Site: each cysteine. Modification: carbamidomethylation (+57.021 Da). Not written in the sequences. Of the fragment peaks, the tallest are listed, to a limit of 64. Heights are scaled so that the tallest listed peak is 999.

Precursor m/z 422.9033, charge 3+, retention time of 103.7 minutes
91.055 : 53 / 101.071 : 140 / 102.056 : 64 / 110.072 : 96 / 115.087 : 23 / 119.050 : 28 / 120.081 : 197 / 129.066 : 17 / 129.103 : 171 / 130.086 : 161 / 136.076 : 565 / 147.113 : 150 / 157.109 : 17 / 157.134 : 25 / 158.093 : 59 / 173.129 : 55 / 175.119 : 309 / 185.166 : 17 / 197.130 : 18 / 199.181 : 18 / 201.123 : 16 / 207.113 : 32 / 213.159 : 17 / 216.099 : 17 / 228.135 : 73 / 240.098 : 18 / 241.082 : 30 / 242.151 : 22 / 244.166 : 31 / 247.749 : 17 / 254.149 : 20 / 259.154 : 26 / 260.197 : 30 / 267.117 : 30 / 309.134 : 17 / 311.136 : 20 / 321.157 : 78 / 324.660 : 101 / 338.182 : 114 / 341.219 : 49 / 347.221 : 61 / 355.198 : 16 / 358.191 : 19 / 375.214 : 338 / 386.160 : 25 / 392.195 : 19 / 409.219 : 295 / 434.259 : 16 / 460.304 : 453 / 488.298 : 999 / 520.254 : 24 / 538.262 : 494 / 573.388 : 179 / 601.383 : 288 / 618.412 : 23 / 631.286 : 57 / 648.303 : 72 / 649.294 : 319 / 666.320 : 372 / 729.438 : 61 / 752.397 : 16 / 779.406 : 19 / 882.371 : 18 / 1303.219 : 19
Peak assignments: 175.119 (y1+ +R), 338.182 (y2+ +Y), 409.219 (y3+ +A), 538.262 (y4+ +E), 666.320 (y5+ +Q), 779.406 (y6+ +I), 375.214 (b3+ +RFA), 488.298 (b4+ +I), 601.383 (b5+ +I), 729.438 (b6+ +Q), 157.109 (y1-H2O+), 158.093 (y1-NH3+), 321.157 (y2-NH3+), 392.195 (y3-NH3+), 520.254 (y4-H2O+), 649.294 (y5-NH3+), 324.660 (y5-H2O++), 358.191 (b3-NH3+), 347.221 (a3+), 460.304 (a4+), 573.388 (a5+), 242.151 (internal IQ), 101.071 (imm. Q), 102.056 (imm. E), 120.081 (imm. F), 136.076 (imm. Y)
Putative IDs:
- RFAIIQEAYR (confidence 0.99)
Mods: none
Neutral mass: 1265.688 Da
Order not fixed by the main ion series: R1-A3

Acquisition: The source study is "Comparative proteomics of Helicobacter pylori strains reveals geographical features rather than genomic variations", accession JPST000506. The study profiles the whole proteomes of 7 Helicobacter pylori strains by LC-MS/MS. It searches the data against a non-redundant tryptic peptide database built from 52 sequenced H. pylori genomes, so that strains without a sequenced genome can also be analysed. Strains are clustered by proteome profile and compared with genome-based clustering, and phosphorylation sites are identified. For digestion, trypsin was used.